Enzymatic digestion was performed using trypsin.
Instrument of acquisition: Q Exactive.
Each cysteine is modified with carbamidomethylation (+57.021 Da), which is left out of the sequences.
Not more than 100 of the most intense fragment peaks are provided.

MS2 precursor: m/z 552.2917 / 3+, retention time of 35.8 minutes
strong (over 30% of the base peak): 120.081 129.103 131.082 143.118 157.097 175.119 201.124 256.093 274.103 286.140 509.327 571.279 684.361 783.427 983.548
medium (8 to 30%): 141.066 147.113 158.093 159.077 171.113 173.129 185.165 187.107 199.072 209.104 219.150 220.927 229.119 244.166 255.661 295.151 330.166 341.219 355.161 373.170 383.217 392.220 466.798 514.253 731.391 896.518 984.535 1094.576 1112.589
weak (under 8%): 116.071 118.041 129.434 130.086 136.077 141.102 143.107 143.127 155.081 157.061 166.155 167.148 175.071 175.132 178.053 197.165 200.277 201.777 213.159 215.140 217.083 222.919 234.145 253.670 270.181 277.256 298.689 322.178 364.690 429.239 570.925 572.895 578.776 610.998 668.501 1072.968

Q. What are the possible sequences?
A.
1) ASDLGVESIVIGMAHR | 99%

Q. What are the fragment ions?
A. 129.103 [internal GV-CO], 131.082 [a(2)], 141.066 [b(2)-H2O], 143.118 [internal LG-CO], 157.097 [internal GV], 158.093 [y(1)-NH3], 159.077 [b(2)], 171.113 [internal LG], 173.129 [internal SI-CO], 175.119 [y(1)], 185.165 [internal IV-CO], 199.072 [internal ES-H2O], 201.124 [internal SI], 209.104 [internal AH], 213.159 [internal IV], 217.083 [internal ES], 229.119 [internal DL], 256.093 [b(3)-H2O], 270.181 [internal LGV], 274.103 [b(3)], 286.140 [y(5)++], 295.151 [y(2)-NH3], 330.166 [internal ESI], 373.170 [internal SDLG], 383.217 [y(3)], 392.220 [y(7)++], 514.253 [y(4)], 571.279 [y(5)], 684.361 [y(6)], 783.427 [y(7)], 896.518 [y(8)], 983.548 [y(9)], 1094.576 [y(10)-H2O], 1112.589 [y(10)]